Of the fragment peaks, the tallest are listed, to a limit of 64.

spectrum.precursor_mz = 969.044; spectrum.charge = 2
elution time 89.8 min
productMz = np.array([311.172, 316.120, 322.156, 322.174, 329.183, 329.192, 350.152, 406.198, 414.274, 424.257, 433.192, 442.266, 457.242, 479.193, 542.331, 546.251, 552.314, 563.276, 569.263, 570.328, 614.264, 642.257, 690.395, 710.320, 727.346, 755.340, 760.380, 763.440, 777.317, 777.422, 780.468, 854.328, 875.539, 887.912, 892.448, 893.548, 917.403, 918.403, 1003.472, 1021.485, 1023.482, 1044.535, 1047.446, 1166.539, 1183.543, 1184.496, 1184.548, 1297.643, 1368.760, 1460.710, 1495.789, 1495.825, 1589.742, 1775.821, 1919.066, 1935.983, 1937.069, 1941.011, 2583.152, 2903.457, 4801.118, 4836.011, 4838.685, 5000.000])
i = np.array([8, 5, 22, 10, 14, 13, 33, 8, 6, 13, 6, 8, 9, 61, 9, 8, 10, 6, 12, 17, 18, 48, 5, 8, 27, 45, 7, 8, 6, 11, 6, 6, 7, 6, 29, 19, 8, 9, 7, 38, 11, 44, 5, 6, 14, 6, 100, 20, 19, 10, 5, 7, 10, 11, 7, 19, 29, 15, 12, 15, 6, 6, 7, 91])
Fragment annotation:
| m/z | ion |
|---|---|
| 1044.54 | y9 |
| 1495.83 | y13 |
| 329.18 | b3 |
| 442.27 | b4 |
| 570.33 | b5 |
| 780.47 | b7 |
| 893.55 | b8 |
| 311.17 | b3-H2O |
| 424.26 | b4-H2O |
| 552.31 | b5-H2O |
| 763.44 | b7-NH3 |
| 875.54 | b8-H2O |
| 414.27 | a4 |
| 542.33 | a5 |
What it could be:
#1 LNTIQPIIPDTWDIGIK: highly likely
Modified residues: none; Formula: C90H145N21O26; Monoisotopic mass: 1936.0670 Da; Matched intensity: 16%; Backbone bonds with an ion: 5 of 16; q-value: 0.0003; Residues whose order the peaks leave open: L1-T3, P6-I7, P9-K17

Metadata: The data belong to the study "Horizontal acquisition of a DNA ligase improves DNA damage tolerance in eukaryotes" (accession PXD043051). The analysed material came from Adineta vaga. The sample: material: whole animal soluble protein extract. Digested with trypsin. Tandem mass spectra were obtained on timsTOF Pro.